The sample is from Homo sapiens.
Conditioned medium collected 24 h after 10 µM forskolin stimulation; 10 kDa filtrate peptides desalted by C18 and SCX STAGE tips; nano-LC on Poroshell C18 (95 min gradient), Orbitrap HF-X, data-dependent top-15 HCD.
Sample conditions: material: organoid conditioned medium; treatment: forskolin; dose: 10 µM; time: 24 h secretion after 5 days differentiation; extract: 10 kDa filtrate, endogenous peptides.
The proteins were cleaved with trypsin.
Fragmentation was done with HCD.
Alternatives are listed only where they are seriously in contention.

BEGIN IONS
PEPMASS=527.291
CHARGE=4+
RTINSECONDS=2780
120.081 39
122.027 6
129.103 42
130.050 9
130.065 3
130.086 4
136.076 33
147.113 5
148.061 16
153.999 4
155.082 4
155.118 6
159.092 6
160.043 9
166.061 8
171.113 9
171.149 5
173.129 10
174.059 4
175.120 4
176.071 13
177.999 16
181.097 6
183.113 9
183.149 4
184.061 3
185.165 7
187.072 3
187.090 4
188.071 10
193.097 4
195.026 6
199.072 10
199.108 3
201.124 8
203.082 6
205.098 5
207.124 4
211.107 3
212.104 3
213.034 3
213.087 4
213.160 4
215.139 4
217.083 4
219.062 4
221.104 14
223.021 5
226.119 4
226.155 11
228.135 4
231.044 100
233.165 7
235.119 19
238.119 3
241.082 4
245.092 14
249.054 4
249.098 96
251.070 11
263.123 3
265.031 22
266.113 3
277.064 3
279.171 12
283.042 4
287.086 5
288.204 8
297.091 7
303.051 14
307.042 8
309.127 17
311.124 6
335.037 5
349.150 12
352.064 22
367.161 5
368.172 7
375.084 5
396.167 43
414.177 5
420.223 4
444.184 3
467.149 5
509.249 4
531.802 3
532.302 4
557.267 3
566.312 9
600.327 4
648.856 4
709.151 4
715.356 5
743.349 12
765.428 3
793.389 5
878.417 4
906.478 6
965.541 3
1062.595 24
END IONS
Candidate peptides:
  EGPTVVLNPHPSLGYKEIR - 85%
  something unlisted - 15%
Elemental formula: C95H152N26O28
Theoretical neutral mass: 2105.1269 Da
Matched intensity: 10%
Cleavages seen: 8 of 18
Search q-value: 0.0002
Protein: Chromogranin-A (CHGA, P10645)
Taxon: Homo sapiens
Measured neutral mass: 2105.135 Da
Peptide ends: one end was not made by the enzyme
Residues the ladder does not order: E1-G2, P3-N8, S12-L13, G14-E17
Peak annotations:
175.120	y1
288.204	y2
765.428	y6
965.541	y8
1062.595	y9
531.802	y9^2+
600.327	y10^2+
648.856	y11^2+
187.072	b2
266.113	b3-H2O
367.161	b4-H2O
136.076	imm Y
532.302	y9^2+ M+1